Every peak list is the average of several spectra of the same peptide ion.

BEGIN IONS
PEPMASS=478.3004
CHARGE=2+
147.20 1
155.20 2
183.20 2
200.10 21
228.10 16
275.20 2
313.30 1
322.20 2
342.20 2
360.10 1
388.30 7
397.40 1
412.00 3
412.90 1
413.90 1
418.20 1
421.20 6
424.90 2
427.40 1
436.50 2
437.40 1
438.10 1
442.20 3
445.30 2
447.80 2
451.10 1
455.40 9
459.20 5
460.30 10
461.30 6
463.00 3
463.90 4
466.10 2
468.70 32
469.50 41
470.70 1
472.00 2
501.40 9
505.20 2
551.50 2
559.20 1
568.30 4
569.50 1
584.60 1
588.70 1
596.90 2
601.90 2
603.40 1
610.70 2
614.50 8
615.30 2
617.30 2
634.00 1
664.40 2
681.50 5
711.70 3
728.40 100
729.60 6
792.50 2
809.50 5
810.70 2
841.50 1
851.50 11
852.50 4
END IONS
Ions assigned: 200.10 a2; 228.10 b2; 275.20 y2; 388.30 y3; 455.40 b4; 469.50 precursor-H2O++; 501.40 y4; 568.30 b5; 614.50 y5; 664.40 b6-NH3; 681.50 b6; 728.40 y6; 729.60 y6 isotope; 809.50 b7
Best candidate: NINLILQK - very high
Elemental formula: C43H78N12O12 | Calculated mass: 954.5862 Da | Backbone bonds with an ion: 6 of 7 | Source protein: AP-1 complex subunit beta-1 (apl2, O43079) | Organism: Schizosaccharomyces pombe

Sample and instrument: Sample: Schizosaccharomyces pombe. Peptide fragmentation: CID. Low-resolution MS/MS; allow 0.5 m/z on fragment masses.